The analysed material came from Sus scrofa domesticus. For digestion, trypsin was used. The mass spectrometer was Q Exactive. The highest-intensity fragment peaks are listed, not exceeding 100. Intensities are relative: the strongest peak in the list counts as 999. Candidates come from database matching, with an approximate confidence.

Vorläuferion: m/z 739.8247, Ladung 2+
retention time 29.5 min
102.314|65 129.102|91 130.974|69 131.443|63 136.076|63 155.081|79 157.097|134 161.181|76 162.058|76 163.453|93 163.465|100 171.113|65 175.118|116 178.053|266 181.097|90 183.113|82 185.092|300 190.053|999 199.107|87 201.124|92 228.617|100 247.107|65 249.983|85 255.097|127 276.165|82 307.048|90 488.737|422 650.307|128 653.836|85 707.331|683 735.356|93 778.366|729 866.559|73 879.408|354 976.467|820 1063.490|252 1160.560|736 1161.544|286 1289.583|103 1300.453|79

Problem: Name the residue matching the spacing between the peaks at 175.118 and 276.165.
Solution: Taking the difference yields 101.047, in agreement with threonine (T), residue mass 101.048.

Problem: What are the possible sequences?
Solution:
1. (+42.01)-M(+15.99)EPSPTAGGSETTR: 0.99

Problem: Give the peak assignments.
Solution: 190.053: b1, 976.467: y10, 1160.560: y12, 778.366: y8, 707.331: y7, 488.737: y10^2, 879.408: y9, 185.092: internal PS, 1063.490: y11, 157.097: internal PS-CO, 650.307: y6, 255.097: b2-CH4SO, 175.118: y1, 1289.583: y13, 181.097: internal PT-H2O, 199.107: internal PT, 276.165: y2, 162.058: a1, 171.113: internal PT-CO

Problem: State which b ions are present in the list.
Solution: b1.

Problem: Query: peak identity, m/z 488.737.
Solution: Ion: y10^2. m/z: 488.737. Corresponds to the last 10 residues (PTAGGSETTR), charge 2+.

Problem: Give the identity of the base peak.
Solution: The signal at m/z 190.053 corresponds to b1, namely the first residue (M), charge 1+.

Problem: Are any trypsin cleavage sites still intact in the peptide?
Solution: No missed cleavages.